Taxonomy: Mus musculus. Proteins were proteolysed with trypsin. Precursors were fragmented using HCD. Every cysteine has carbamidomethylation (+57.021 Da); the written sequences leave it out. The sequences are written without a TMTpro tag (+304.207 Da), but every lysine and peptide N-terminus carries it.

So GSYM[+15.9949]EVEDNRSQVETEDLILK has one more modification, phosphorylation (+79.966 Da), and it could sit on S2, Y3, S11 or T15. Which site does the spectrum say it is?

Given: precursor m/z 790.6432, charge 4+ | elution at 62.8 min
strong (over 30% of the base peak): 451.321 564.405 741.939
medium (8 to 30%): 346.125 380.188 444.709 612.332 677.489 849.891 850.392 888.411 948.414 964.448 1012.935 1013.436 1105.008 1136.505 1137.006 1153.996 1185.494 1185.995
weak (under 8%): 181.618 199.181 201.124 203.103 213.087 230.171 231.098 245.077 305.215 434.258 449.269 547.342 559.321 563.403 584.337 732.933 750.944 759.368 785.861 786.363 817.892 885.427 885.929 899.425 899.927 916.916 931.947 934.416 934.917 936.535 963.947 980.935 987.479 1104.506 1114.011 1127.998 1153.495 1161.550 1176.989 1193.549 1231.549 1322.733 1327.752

It is S11, and not T15, that fits b13++ at 948.414 and b14++ at 1012.935. ion(s): b3 at 612.332, b4 at 759.368 and b5 at 888.411 | fits: S11 | does not fit: Y3. Compatible with b3 at 612.332, b4 at 759.368 and b5 at 888.411: S11. Not compatible: S2. It sits on S11: GSYM[+15.9949]EVEDNRS[+79.9663]QVETEDLILK.

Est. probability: 0.99
Fragment ions: 451.321 -> y1 | 564.405 -> y2 | 677.489 -> y3 | 449.269 -> b2 | 612.332 -> b3 | 759.368 -> b4 | 888.411 -> b5 | 987.479 -> b6 | 1231.549 -> b8 | 948.414 -> b13++ | 1012.935 -> b14++ | 1185.494 -> b17++ | 785.861 -> b11-H3PO4++ | 849.891 -> b12-H3PO4++ | 899.425 -> b13-H3PO4++ | 963.947 -> b14-H3PO4++ | 1136.505 -> b17-H3PO4++ | 1176.989 -> b17-NH3++ | 584.337 -> a3 | 203.103 -> internal ET-CO | 213.087 -> internal ET-H2O | 231.098 -> internal ET | 245.077 -> internal ED | 346.125 -> internal TED | 305.215 -> cleaved tag | 786.363 -> b11-H3PO4++ iso1 | 850.392 -> b12-H3PO4++ iso1 | 899.927 -> b13-H3PO4++ iso1 | 964.448 -> b14-H3PO4++ iso1 | 1013.436 -> b14++ iso1 | 1137.006 -> b17-H3PO4++ iso1 | 1185.995 -> b17++ iso1